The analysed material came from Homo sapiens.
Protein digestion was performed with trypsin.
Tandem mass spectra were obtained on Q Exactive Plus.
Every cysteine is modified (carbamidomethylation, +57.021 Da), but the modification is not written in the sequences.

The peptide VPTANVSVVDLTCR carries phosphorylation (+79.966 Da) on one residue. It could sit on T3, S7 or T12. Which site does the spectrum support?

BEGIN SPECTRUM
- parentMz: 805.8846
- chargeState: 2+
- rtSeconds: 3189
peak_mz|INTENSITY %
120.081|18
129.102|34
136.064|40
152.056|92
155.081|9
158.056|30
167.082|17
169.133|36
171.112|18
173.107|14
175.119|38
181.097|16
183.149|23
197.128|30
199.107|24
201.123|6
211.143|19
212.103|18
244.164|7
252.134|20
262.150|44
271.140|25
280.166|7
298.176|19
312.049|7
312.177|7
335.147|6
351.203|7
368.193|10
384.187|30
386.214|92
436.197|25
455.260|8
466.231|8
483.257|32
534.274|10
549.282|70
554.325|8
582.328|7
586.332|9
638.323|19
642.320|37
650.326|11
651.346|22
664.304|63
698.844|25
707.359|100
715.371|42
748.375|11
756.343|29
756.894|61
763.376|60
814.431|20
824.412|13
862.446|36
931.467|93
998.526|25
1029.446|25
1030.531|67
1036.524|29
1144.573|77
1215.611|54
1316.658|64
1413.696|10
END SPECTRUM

The modified residue is S7: VPTANVS[+79.9663]VVDLTCR. On the basis of b3 at 298.176, b5 at 483.257 and y8 at 1029.446, the site that fits is S7, not T3. y4 at 549.282, y5 at 664.304 and y6 at 763.376 will fit S7 but will not fit T12.

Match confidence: very strong
Fragment ions: 169.133 a2 | 171.112 internal PT-28 | 175.119 y1 | 181.097 internal PT-18 | 197.128 b2 | 199.107 internal PT | 280.166 b3-18 | 298.176 b3 | 335.147 y2 | 351.203 b4-18 | 384.187 internal PTAN | 436.197 y3 | 455.260 a5 | 466.231 b5-17 | 483.257 b5 | 549.282 y4 | 582.328 b6 | 651.346 b7-98 | 664.304 y5 | 707.359 y13-98^2+ | 756.343 y13^2+ | 756.894 precursor-98^2+ | 763.376 y6 | 862.446 y7 | 931.467 y8-98 | 1029.446 y8 | 1030.531 y9-98 | 1144.573 y10-98 | 1215.611 y11-98 | 1316.658 y12-98